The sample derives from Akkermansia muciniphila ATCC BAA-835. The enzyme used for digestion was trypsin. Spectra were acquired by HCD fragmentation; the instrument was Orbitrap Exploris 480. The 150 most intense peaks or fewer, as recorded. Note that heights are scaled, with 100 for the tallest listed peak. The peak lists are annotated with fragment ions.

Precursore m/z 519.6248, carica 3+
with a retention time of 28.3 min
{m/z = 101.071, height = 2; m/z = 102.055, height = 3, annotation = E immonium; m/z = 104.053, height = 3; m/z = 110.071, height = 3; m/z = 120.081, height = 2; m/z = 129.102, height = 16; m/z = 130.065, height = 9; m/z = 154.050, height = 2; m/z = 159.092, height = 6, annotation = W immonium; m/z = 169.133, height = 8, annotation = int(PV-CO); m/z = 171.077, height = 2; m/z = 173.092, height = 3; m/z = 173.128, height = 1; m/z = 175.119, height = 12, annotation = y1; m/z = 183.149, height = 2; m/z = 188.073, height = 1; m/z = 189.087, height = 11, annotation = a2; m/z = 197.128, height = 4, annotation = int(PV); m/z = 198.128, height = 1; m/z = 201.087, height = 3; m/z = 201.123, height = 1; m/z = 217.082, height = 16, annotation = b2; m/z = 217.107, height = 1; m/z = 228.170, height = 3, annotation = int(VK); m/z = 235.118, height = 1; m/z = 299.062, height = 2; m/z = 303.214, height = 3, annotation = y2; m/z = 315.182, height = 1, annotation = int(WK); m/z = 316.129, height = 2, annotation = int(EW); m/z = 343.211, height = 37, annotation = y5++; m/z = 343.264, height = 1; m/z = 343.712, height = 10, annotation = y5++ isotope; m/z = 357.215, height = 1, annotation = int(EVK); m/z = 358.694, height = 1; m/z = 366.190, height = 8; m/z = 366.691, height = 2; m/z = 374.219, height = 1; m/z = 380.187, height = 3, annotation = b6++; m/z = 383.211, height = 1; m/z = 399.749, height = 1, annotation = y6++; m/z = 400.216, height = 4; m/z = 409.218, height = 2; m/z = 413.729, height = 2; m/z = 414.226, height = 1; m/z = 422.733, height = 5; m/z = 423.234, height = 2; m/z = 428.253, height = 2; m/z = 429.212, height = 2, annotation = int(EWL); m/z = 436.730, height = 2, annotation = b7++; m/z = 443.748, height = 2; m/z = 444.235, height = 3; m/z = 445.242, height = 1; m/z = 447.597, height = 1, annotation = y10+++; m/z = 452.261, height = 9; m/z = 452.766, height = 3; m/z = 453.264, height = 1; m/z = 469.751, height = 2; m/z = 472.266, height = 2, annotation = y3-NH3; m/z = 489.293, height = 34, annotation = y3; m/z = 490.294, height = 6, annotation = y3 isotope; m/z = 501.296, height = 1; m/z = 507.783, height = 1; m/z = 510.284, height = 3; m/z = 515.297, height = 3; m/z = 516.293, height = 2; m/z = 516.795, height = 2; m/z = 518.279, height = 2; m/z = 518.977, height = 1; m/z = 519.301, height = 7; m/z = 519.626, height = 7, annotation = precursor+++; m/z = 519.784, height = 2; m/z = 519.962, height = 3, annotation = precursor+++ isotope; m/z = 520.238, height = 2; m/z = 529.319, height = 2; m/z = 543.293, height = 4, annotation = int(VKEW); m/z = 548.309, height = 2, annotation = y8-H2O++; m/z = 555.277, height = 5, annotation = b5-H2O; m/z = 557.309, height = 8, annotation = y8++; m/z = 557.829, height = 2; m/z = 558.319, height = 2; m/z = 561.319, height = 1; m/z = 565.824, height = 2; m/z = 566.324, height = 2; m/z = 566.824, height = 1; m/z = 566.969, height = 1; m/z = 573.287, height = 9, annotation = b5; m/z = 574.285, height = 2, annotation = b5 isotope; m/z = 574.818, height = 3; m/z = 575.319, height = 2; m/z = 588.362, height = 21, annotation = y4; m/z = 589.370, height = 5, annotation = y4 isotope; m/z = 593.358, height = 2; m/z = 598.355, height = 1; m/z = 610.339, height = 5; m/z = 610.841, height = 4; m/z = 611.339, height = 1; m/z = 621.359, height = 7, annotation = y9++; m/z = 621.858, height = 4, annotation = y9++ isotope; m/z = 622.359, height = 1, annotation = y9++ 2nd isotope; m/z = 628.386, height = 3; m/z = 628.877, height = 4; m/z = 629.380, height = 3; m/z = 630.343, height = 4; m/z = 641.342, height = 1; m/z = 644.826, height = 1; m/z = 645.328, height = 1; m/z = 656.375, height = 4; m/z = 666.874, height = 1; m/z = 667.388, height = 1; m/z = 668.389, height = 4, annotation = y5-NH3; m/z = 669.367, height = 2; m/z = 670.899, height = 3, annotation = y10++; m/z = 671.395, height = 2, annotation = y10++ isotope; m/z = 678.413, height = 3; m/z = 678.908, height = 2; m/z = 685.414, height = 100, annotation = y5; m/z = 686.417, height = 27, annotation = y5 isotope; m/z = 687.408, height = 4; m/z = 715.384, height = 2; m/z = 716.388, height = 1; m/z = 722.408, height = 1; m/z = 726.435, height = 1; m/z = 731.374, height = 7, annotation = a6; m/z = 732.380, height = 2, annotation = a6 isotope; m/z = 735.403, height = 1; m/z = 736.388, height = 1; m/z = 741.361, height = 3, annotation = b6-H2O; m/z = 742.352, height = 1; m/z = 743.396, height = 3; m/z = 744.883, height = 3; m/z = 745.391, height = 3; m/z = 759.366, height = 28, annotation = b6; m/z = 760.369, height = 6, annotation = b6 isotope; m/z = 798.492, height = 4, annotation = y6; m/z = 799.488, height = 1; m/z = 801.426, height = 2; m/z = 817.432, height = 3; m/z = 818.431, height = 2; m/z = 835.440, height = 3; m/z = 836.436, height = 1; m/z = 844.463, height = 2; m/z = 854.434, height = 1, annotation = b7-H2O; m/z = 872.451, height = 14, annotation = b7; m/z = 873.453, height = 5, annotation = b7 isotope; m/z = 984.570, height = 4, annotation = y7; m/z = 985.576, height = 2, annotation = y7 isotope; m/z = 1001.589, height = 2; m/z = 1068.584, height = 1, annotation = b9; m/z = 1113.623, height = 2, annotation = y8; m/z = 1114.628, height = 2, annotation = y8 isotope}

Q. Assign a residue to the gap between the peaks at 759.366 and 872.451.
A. That is a gap of 113.085, so it matches leucine or isoleucine (L/I) (residue mass 113.084).

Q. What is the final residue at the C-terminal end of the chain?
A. Residue: arginine (R).

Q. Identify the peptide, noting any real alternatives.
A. SEVKEWLPVWKR [0.99]